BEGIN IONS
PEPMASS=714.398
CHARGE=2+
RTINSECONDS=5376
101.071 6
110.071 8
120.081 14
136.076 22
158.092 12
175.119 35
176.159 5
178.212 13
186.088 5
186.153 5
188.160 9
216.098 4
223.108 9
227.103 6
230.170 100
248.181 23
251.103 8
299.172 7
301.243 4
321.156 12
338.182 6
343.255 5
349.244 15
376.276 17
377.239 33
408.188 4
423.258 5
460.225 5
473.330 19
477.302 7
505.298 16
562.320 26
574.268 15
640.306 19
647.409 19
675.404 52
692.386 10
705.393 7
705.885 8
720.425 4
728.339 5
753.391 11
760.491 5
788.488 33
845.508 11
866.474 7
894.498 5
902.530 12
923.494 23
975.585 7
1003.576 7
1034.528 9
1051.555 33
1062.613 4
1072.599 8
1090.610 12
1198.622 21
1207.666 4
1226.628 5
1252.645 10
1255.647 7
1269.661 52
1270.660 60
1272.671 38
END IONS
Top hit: [TMT6plex]-FQGLIGGTSYR
Reliability: 0.99
PTMs: a TMT 6/10/11-plex tag on the N-terminus; Formula: C62[13C]4H103N16[15N]O18; Theoretical neutral mass: 1426.7772 Da; Backbone bonds with an ion: 10 of 10; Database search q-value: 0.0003; From protein: Ig-like domain-containing protein (A0ABI7ZX60); Protein positions: 65-75; Organism: Felis catus; Order not shown by the fragments: none
Peak labels: imm(Q) (101.07), imm(F) (120.08), imm(Y) (136.08), y1-NH3 (158.09), y1 (175.12), int. QG (186.09), int. GGT (216.10), int. SY-CO (223.11), tag ion (230.17), int. SY (251.10), int. QGL (299.17), y2-NH3 (321.16), y2 (338.18), a1 (349.24), b1 (377.24), y3-NH3 (408.19), a2 (477.30), b2 (505.30), b3 (562.32), y6 (640.31), a4 (647.41), b4 (675.40), precursor-H2O++ (705.39), precursor-NH3++ (705.89), y7 (753.39), a5 (760.49), b5 (788.49), b6 (845.51), y8 (866.47), b7 (902.53), y9 (923.49), a8 (975.59), b8 (1003.58), y10-NH3 (1034.53), y10 (1051.56), a9 (1062.61), b9-H2O (1072.60), b9 (1090.61)

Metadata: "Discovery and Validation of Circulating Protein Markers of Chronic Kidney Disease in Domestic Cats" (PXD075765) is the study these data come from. This one is from Felis catus. Protease used: trypsin. MS used: Orbitrap Fusion Lumos.